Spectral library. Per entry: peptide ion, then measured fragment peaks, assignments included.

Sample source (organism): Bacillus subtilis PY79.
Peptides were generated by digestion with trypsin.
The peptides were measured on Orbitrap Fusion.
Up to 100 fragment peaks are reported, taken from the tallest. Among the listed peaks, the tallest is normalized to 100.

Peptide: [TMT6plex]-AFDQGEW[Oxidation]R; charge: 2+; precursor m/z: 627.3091
(110.071 5)
(120.081 3) = immonium F
(136.076 1)
(150.117 1)
(155.082 1)
(158.093 3) = y1-NH3
(159.133 1)
(175.087 7)
(175.119 7) = y1
(176.160 3)
(178.232 2)
(188.160 4)
(191.085 1)
(219.080 2)
(230.171 29) = intact tag
(248.181 11)
(257.165 1)
(259.274 100)
(273.213 4) = a1
(301.208 8) = b1
(314.114 1)
(315.265 2)
(342.157 3)
(344.214 1)
(359.183 2) = y2-H2O
(360.168 3) = y2-NH3
(376.277 11)
(377.194 9) = y2
(400.277 3)
(420.283 1) = a2
(432.230 1)
(433.298 1)
(448.277 3) = b2
(463.310 1)
(471.314 1)
(475.345 2)
(489.200 1)
(513.362 1)
(514.319 1)
(563.261 1) = y4
(563.304 14) = b3
(563.343 3)
(580.331 1)
(599.410 1)
(605.864 3)
(618.854 2)
(633.415 2)
(663.367 1) = a4
(673.308 2) = y5-H2O
(674.292 3) = y5-NH3
(691.318 11) = y5
(691.364 2) = b4
(720.448 4)
(748.385 6) = b5
(806.348 1) = y6
(833.530 1)
(849.434 6) = a6
(877.429 7) = b6
(934.576 1)
(953.414 2) = y7
(1024.452 1)
(1052.594 2)
(1078.462 4)
(1078.569 2)
(1095.485 14)
(1095.589 1)
(1253.618 10) = precursor
(1720.926 1)
(1721.929 2)
Estimated confidence: fairly high

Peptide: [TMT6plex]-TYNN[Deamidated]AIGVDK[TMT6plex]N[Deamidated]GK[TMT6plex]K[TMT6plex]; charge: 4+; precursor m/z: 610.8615
(136.076 4) = immonium Y
(159.133 2)
(176.160 6)
(178.232 2)
(188.160 3)
(230.171 23) = intact tag
(248.181 3)
(259.267 100)
(287.192 1)
(303.224 2) = a1
(315.264 3)
(331.219 5) = b1
(376.277 6) = y1
(433.298 2)
(473.294 1)
(494.283 4) = b2
(575.374 1)
(579.370 5)
(589.373 5)
(608.326 4) = b3
(626.337 3)
(631.926 3) = y5^2
(632.427 10)
(651.370 1)
(676.353 1)
(706.326 1) = b4-NH3
(723.354 25) = b4
(744.411 2)
(748.457 2)
(762.106 4)
(766.394 2) = a5
(790.558 29) = y3
(794.391 9) = b5
(905.584 5) = y4
(907.475 2) = b6
(928.534 4)
(946.590 1)
(948.586 2)
(964.497 2) = b7
(1019.608 3)
(1033.680 1)
(1062.597 3)
(1063.086 5)
(1063.596 13)
(1104.715 9)
(1178.593 4) = b9
(1198.708 3)
(1220.735 2)
(1262.842 10) = y5
(1358.808 2)
(1375.830 6)
(1377.862 6) = y6
(1385.806 1)
(1401.836 1)
(1402.824 2)
(1488.914 4)
(1492.752 1)
(1533.962 15) = y8
(1542.938 3)
(1559.953 11)
(1647.047 7) = y9
(1650.878 8) = b11
(1674.984 2)
(1718.083 21) = y10
(1833.118 6) = y11
(1926.041 1)
(1947.151 2) = y12
(1953.085 2)
(2054.132 3)
(2083.167 3)
(2091.142 3)
(2107.151 7)
(2109.217 2)
(2212.266 3)
(2265.276 12)
(2282.300 57)
(2422.409 5)
(2440.438 66) = precursor
Estimated confidence: high